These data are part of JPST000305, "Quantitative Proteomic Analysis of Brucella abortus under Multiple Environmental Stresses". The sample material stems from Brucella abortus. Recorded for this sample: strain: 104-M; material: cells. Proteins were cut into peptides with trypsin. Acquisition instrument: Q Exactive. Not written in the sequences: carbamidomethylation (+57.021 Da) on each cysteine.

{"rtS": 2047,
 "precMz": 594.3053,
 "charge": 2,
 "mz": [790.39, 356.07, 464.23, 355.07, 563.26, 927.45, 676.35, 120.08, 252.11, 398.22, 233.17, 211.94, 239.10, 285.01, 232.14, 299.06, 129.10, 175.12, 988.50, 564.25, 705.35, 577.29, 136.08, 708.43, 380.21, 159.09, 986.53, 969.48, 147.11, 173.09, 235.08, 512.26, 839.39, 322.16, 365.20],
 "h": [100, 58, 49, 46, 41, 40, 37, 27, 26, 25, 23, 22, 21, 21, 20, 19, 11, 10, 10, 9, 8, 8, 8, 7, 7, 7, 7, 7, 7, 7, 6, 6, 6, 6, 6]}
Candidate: FIHNIAMEGR 0.99
Modified residues: none
Elemental formula: C52H82N16O14S
Intensity explained: 58%
Backbone bonds with an ion: 6 of 9
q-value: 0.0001
Fragment assignments:
* 175.12 = y1
* 232.14 = y2
* 563.26 = y5
* 676.35 = y6
* 790.39 = y7
* 927.45 = y8
* 464.23 = y8^2
* 398.22 = b3
* 512.26 = b4
* 380.21 = b3-H2O
* 233.17 = a2
* 252.11 = int. HN
* 365.20 = int. IHN
* 120.08 = immonium F